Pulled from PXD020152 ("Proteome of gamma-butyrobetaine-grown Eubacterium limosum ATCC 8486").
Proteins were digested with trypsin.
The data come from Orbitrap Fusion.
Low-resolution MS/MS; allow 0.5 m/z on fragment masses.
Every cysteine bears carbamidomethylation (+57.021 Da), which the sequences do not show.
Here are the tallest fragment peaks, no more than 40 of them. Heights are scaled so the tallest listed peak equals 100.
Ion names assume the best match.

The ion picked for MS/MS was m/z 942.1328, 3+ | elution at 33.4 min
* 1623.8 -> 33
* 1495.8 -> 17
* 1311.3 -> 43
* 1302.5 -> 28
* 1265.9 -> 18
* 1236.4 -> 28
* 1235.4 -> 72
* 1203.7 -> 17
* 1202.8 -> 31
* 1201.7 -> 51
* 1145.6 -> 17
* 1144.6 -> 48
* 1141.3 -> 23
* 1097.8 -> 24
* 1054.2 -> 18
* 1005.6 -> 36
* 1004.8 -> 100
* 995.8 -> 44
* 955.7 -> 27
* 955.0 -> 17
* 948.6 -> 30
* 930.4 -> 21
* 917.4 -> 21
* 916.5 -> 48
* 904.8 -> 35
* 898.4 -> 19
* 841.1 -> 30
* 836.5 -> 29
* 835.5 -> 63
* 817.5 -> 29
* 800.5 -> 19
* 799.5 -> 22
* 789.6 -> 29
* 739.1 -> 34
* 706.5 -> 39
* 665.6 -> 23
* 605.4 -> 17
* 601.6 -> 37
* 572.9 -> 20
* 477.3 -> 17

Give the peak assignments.
477.3 -> y4; 605.4 -> y5 +Q; 706.5 -> y6 +T; 835.5 -> y7 +E; 948.6 -> y8 +I; 1144.6 -> y10 +PV; 572.9 -> y10^2+; 1201.7 -> y11 +G; 601.6 -> y11^2+; 665.6 -> y12^2+ +Q; 739.1 -> y13^2+ +F; 789.6 -> y14^2+ +T; 904.8 -> y16^2+ +TE; 955.0 -> y17^2+ +T; 1004.8 -> y18^2+ +V; 1054.2 -> y19^2+ +V; 1097.8 -> y20^2+ +S; 1141.3 -> y21^2+ +S; 1235.4 -> y23^2+ +GM; 817.5 -> b9; 916.5 -> b10 +V; 1495.8 -> b15; 1623.8 -> b16 +Q; 841.1 -> b17^2+ +G; 995.8 -> b20^2+ +PVI; 1311.3 -> b25^2+; 799.5 -> b9-18; 898.4 -> b10-18; 836.5 -> y7 iso1; 917.4 -> b10 iso1; 1145.6 -> y10 iso1; 1202.8 -> y11 iso1

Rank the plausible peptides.
GNAIGMSSVVTTETFQGPVIETQCIGK
Match probability: 99%
Could also be: n/a

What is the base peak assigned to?
At m/z 1004.8 the ion is y18^2+, which denotes the last 18 residues (VTTETFQGPVIETQCIGK), charge 2+.

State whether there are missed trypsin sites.
Zero missed sites.

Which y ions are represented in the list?
y4, y5, y6, y7, y8, y10, y11, y12, y13, y14, y16, y17, y18, y19, y20, y21 and y23.

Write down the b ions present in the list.
b9, b10, b15, b16, b17, b20 and b25.